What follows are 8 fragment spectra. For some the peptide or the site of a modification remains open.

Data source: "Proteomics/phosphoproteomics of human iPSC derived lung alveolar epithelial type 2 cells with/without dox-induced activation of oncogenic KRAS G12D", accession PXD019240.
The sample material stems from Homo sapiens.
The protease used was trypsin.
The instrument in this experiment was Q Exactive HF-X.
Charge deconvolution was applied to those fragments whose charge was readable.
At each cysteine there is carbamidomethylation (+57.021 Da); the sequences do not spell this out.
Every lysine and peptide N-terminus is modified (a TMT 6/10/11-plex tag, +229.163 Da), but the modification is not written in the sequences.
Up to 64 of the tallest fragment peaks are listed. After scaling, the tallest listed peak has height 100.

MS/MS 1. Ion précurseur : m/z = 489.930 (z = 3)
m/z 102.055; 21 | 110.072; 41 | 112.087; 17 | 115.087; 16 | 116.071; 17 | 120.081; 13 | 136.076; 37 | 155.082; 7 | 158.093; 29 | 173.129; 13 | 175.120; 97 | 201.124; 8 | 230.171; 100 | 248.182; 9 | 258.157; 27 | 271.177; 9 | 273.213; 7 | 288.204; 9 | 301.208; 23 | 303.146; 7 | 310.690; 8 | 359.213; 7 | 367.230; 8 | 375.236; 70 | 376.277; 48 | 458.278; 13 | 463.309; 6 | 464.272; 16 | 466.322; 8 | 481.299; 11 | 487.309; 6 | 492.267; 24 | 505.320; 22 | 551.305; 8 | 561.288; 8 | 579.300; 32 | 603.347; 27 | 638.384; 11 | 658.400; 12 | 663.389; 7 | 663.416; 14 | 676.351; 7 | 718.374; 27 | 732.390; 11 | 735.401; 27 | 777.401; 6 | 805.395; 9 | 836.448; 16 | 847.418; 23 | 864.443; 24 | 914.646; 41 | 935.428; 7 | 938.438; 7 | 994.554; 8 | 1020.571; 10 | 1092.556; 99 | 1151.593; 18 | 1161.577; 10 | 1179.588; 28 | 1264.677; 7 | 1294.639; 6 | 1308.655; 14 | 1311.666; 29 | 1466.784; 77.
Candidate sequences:
1) FDSPESAEK, probability 0.90
Calculated mass: 1466.7659 Da
Cleavages seen: 6 of 8
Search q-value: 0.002
Protein match: Myelin expression factor 2 (MYEF2, Q9P2K5)
Peak annotations:
m/z 102.055; 21 = E immonium | 110.072; 41 = unassigned | 112.087; 17 = unassigned | 115.087; 16 = unassigned | 116.071; 17 = unassigned | 120.081; 13 = F immonium | 136.076; 37 = unassigned | 155.082; 7 = unassigned | 158.093; 29 = unassigned | 173.129; 13 = unassigned | 175.120; 97 = unassigned | 201.124; 8 = unassigned | 230.171; 100 = tag ion | 248.182; 9 = unassigned | 258.157; 27 = unassigned | 271.177; 9 = unassigned | 273.213; 7 = unassigned | 288.204; 9 = unassigned | 301.208; 23 = unassigned | 303.146; 7 = unassigned | 310.690; 8 = unassigned | 359.213; 7 = unassigned | 367.230; 8 = unassigned | 375.236; 70 = unassigned | 376.277; 48 = y1 | 458.278; 13 = unassigned | 463.309; 6 = unassigned | 464.272; 16 = a2 | 466.322; 8 = unassigned | 481.299; 11 = unassigned | 487.309; 6 = y2-H2O | 492.267; 24 = b2 | 505.320; 22 = y2 | 551.305; 8 = a3 | 561.288; 8 = b3-H2O | 579.300; 32 = b3 | 603.347; 27 = unassigned | 638.384; 11 = unassigned | 658.400; 12 = unassigned | 663.389; 7 = y4 | 663.416; 14 = unassigned | 676.351; 7 = b4 | 718.374; 27 = unassigned | 732.390; 11 = unassigned | 735.401; 27 = unassigned | 777.401; 6 = a5 | 805.395; 9 = b5 | 836.448; 16 = unassigned | 847.418; 23 = unassigned | 864.443; 24 = unassigned | 914.646; 41 = unassigned | 935.428; 7 = unassigned | 938.438; 7 = unassigned | 994.554; 8 = unassigned | 1020.571; 10 = unassigned | 1092.556; 99 = unassigned | 1151.593; 18 = unassigned | 1161.577; 10 = unassigned | 1179.588; 28 = unassigned | 1264.677; 7 = unassigned | 1294.639; 6 = unassigned | 1308.655; 14 = unassigned | 1311.666; 29 = unassigned | 1466.784; 77 = unassigned.
Probable co-eluting peptide: AYRDELDSLR/3 at m/z 489.60, with 175.120 = y1; 288.204 = y2; 375.236 = y3; 603.347 = y5; 732.390 = y6; 735.401 = b4; 847.418 = y7; 864.443 = b5; 1092.556 = b7; 1179.588 = b8

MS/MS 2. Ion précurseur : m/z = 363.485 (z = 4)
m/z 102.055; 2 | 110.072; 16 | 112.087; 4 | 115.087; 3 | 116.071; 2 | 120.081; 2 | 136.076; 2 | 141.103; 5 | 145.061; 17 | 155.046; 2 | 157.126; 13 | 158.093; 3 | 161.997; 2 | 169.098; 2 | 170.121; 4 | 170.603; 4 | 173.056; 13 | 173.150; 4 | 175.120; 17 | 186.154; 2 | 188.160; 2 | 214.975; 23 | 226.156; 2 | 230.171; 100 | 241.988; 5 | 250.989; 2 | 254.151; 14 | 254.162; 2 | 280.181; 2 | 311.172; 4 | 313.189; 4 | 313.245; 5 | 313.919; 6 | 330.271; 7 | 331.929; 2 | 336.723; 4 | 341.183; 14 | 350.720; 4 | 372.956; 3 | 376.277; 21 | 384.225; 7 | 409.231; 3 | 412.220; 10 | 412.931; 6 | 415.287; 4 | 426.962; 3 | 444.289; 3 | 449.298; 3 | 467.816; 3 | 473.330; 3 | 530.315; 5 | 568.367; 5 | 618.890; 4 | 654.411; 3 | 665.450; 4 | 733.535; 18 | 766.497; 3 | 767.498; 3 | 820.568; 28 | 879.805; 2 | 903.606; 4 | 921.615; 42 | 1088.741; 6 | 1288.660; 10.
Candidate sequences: unknown

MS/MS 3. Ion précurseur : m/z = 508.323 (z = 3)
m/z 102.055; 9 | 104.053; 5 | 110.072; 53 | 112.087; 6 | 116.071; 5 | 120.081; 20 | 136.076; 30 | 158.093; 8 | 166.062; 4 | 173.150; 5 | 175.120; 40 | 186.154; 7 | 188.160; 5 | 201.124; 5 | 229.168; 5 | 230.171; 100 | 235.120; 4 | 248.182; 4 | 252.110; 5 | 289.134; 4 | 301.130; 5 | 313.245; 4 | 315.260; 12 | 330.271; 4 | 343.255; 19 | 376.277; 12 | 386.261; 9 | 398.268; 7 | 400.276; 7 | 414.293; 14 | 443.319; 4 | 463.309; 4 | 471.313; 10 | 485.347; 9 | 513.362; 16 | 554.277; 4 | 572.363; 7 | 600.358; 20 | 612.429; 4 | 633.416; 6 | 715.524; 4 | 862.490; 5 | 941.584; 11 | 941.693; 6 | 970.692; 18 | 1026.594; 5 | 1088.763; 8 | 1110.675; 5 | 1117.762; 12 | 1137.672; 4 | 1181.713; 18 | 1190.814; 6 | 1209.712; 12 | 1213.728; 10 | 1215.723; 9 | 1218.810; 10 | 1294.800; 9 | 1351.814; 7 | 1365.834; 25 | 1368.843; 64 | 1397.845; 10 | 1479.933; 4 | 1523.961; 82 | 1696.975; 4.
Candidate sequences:
1) LAVVKFTMR, probability 0.90
Calculated mass: 1521.9471 Da
Cleavages seen: 6 of 8
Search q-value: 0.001
Protein match: Thioredoxin-like protein 1 (TXNL1, O43396)
Peak annotations:
m/z 102.055; 9 = unassigned | 104.053; 5 = M immonium | 110.072; 53 = unassigned | 112.087; 6 = R-NH3 immonium | 116.071; 5 = unassigned | 120.081; 20 = F immonium | 136.076; 30 = unassigned | 158.093; 8 = y1-NH3 | 166.062; 4 = unassigned | 173.150; 5 = unassigned | 175.120; 40 = y1 | 186.154; 7 = unassigned | 188.160; 5 = unassigned | 201.124; 5 = unassigned | 229.168; 5 = unassigned | 230.171; 100 = tag ion | 235.120; 4 = unassigned | 248.182; 4 = unassigned | 252.110; 5 = unassigned | 289.134; 4 = y2-NH3 | 301.130; 5 = unassigned | 313.245; 4 = unassigned | 315.260; 12 = a1 | 330.271; 4 = unassigned | 343.255; 19 = b1 | 376.277; 12 = unassigned | 386.261; 9 = unassigned | 398.268; 7 = unassigned | 400.276; 7 = unassigned | 414.293; 14 = b2 | 443.319; 4 = unassigned | 463.309; 4 = unassigned | 471.313; 10 = unassigned | 485.347; 9 = b5^2 | 513.362; 16 = b3 | 554.277; 4 = y4 | 572.363; 7 = unassigned | 600.358; 20 = unassigned | 612.429; 4 = b4 | 633.416; 6 = unassigned | 715.524; 4 = unassigned | 862.490; 5 = unassigned | 941.584; 11 = unassigned | 941.693; 6 = unassigned | 970.692; 18 = unassigned | 1026.594; 5 = unassigned | 1088.763; 8 = unassigned | 1110.675; 5 = unassigned | 1117.762; 12 = unassigned | 1137.672; 4 = unassigned | 1181.713; 18 = unassigned | 1190.814; 6 = unassigned | 1209.712; 12 = unassigned | 1213.728; 10 = unassigned | 1215.723; 9 = unassigned | 1218.810; 10 = unassigned | 1294.800; 9 = unassigned | 1351.814; 7 = unassigned | 1365.834; 25 = unassigned | 1368.843; 64 = unassigned | 1397.845; 10 = unassigned | 1479.933; 4 = unassigned | 1523.961; 82 = unassigned | 1696.975; 4 = unassigned.

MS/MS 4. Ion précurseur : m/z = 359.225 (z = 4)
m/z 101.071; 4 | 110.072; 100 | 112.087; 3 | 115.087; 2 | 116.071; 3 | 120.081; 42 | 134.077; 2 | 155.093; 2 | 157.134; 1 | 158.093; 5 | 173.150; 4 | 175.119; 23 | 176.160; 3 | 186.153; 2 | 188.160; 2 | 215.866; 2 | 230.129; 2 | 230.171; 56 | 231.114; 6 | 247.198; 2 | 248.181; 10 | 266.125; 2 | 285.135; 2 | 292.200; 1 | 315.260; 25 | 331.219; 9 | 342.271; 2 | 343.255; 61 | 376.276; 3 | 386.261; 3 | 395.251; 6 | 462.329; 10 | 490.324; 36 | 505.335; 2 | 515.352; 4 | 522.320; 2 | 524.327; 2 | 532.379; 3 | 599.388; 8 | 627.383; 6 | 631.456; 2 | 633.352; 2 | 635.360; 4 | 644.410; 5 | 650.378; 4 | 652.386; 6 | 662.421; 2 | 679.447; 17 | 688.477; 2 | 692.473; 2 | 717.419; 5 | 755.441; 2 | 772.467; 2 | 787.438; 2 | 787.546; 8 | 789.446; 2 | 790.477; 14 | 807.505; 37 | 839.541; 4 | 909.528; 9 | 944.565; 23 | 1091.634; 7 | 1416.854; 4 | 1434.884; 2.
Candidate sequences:
1) LFHQFKR, probability 0.98
Calculated mass: 1432.8709 Da
Cleavages seen: 6 of 6
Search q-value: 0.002
Protein match: Putative RNA-binding protein 15B (RBM15B, Q8NDT2)
Peak annotations:
m/z 101.071; 4 = Q immonium | 110.072; 100 = H immonium | 112.087; 3 = R-NH3 immonium | 115.087; 2 = unassigned | 116.071; 3 = unassigned | 120.081; 42 = F immonium | 134.077; 2 = unassigned | 155.093; 2 = unassigned | 157.134; 1 = unassigned | 158.093; 5 = y1-NH3 | 173.150; 4 = unassigned | 175.119; 23 = y1 | 176.160; 3 = unassigned | 186.153; 2 = unassigned | 188.160; 2 = unassigned | 215.866; 2 = unassigned | 230.129; 2 = unassigned | 230.171; 56 = tag ion | 231.114; 6 = unassigned | 247.198; 2 = unassigned | 248.181; 10 = unassigned | 266.125; 2 = internal-HQ | 285.135; 2 = internal-FH | 292.200; 1 = unassigned | 315.260; 25 = a1 | 331.219; 9 = unassigned | 342.271; 2 = unassigned | 343.255; 61 = b1 | 376.276; 3 = unassigned | 386.261; 3 = unassigned | 395.251; 6 = unassigned | 462.329; 10 = a2 | 490.324; 36 = b2 | 505.335; 2 = internal-FK | 515.352; 4 = y2-NH3 | 522.320; 2 = unassigned | 524.327; 2 = unassigned | 532.379; 3 = y2 | 599.388; 8 = a3 | 627.383; 6 = b3 | 631.456; 2 = unassigned | 633.352; 2 = unassigned | 635.360; 4 = unassigned | 644.410; 5 = unassigned | 650.378; 4 = unassigned | 652.386; 6 = unassigned | 662.421; 2 = y3-NH3 | 679.447; 17 = y3 | 688.477; 2 = unassigned | 692.473; 2 = unassigned | 717.419; 5 = unassigned | 755.441; 2 = b4 | 772.467; 2 = unassigned | 787.438; 2 = unassigned | 787.546; 8 = unassigned | 789.446; 2 = unassigned | 790.477; 14 = y4-NH3 | 807.505; 37 = y4 | 839.541; 4 = unassigned | 909.528; 9 = unassigned | 944.565; 23 = y5 | 1091.634; 7 = y6 | 1416.854; 4 = unassigned | 1434.884; 2 = unassigned.

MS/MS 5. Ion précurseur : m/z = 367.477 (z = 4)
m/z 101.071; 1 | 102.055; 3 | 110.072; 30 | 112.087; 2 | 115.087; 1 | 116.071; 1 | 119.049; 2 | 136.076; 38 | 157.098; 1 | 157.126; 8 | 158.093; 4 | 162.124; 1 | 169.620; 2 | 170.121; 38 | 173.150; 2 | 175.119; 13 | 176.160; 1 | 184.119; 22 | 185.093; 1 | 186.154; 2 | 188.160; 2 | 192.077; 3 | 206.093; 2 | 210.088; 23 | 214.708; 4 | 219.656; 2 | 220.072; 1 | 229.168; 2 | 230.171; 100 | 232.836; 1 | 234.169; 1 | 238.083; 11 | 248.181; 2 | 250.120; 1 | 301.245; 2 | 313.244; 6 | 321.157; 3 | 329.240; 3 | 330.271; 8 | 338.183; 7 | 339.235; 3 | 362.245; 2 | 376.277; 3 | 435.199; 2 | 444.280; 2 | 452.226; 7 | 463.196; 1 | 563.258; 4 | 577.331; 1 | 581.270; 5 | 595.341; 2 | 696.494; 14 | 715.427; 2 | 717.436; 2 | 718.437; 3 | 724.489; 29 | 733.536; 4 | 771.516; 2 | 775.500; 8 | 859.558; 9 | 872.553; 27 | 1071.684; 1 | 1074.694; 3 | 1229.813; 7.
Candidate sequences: no peptide assigned

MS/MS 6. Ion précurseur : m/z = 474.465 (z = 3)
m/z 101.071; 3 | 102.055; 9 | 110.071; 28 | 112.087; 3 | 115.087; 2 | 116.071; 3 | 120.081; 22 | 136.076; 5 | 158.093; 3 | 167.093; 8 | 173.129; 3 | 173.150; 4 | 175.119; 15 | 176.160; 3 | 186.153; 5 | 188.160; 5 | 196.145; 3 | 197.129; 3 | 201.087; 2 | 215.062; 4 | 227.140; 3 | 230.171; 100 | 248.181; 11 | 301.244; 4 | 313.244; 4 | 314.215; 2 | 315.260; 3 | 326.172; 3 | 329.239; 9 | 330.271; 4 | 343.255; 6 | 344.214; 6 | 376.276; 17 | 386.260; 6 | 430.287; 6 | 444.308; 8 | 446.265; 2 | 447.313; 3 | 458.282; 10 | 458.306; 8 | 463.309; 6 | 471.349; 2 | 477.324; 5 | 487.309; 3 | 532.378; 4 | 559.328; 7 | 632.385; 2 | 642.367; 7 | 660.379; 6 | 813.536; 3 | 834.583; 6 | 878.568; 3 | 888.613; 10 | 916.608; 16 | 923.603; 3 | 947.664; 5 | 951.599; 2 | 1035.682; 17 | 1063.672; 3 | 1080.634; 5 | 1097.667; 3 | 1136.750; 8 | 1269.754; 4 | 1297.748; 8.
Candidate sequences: unassigned

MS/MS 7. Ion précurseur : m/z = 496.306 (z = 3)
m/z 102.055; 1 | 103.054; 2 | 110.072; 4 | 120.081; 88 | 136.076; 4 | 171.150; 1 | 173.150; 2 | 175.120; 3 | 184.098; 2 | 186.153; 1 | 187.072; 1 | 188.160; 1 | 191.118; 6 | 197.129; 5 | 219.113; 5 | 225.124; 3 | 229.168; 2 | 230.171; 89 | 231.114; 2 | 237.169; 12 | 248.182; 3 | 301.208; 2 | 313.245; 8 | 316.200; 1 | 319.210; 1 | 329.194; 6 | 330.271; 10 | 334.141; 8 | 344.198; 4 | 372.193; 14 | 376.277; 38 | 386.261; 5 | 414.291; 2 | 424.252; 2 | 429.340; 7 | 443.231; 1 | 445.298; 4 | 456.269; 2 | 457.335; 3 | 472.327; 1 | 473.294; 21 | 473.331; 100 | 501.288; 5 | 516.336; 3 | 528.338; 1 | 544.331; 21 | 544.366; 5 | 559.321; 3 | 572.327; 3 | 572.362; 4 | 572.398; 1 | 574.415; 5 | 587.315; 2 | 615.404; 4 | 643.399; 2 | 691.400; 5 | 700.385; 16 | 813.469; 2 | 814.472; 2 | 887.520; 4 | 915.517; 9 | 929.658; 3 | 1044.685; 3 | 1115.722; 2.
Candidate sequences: unassigned

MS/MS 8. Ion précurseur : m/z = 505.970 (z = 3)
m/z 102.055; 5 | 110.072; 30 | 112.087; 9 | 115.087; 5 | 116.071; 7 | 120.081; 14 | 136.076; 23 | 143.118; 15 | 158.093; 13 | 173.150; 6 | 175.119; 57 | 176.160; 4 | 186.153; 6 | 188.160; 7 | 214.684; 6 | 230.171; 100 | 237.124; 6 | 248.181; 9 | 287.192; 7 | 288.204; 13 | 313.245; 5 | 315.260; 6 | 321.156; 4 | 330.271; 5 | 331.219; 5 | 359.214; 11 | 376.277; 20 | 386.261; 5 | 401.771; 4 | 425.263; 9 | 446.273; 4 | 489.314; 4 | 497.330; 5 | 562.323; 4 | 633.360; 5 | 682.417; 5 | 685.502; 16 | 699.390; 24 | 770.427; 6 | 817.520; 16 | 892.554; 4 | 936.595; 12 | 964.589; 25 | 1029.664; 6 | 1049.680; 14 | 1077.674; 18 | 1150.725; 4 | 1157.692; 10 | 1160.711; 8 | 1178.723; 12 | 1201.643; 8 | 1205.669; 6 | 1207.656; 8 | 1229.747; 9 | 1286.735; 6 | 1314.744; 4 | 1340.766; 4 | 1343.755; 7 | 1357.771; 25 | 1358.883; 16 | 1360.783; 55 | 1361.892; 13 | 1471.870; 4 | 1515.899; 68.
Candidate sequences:
1) ETKFITYR, probability 0.85
2) other, probability 0.15
Calculated mass: 1514.8863 Da
Cleavages seen: 6 of 7
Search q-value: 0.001
Protein match: Transcription elongation regulator 1 (TCERG1, O14776)
Peak annotations:
m/z 102.055; 5 = E immonium | 110.072; 30 = unassigned | 112.087; 9 = R-NH3 immonium | 115.087; 5 = unassigned | 116.071; 7 = unassigned | 120.081; 14 = F immonium | 136.076; 23 = Y immonium | 143.118; 15 = unassigned | 158.093; 13 = y1-NH3 | 173.150; 6 = unassigned | 175.119; 57 = y1 | 176.160; 4 = unassigned | 186.153; 6 = unassigned | 188.160; 7 = unassigned | 214.684; 6 = unassigned | 230.171; 100 = tag ion | 237.124; 6 = unassigned | 248.181; 9 = unassigned | 287.192; 7 = unassigned | 288.204; 13 = unassigned | 313.245; 5 = unassigned | 315.260; 6 = unassigned | 321.156; 4 = y2-NH3 | 330.271; 5 = unassigned | 331.219; 5 = a1 | 359.214; 11 = b1 | 376.277; 20 = unassigned | 386.261; 5 = unassigned | 401.771; 4 = unassigned | 425.263; 9 = unassigned | 446.273; 4 = unassigned | 489.314; 4 = unassigned | 497.330; 5 = unassigned | 562.323; 4 = unassigned | 633.360; 5 = unassigned | 682.417; 5 = unassigned | 685.502; 16 = unassigned | 699.390; 24 = y5 | 770.427; 6 = unassigned | 817.520; 16 = b3 | 892.554; 4 = unassigned | 936.595; 12 = a4 | 964.589; 25 = b4 | 1029.664; 6 = unassigned | 1049.680; 14 = a5 | 1077.674; 18 = b5 | 1150.725; 4 = a6 | 1157.692; 10 = y7 | 1160.711; 8 = b6-H2O | 1178.723; 12 = b6 | 1201.643; 8 = unassigned | 1205.669; 6 = unassigned | 1207.656; 8 = unassigned | 1229.747; 9 = unassigned | 1286.735; 6 = unassigned | 1314.744; 4 = unassigned | 1340.766; 4 = unassigned | 1343.755; 7 = unassigned | 1357.771; 25 = unassigned | 1358.883; 16 = unassigned | 1360.783; 55 = unassigned | 1361.892; 13 = unassigned | 1471.870; 4 = unassigned | 1515.899; 68 = prec.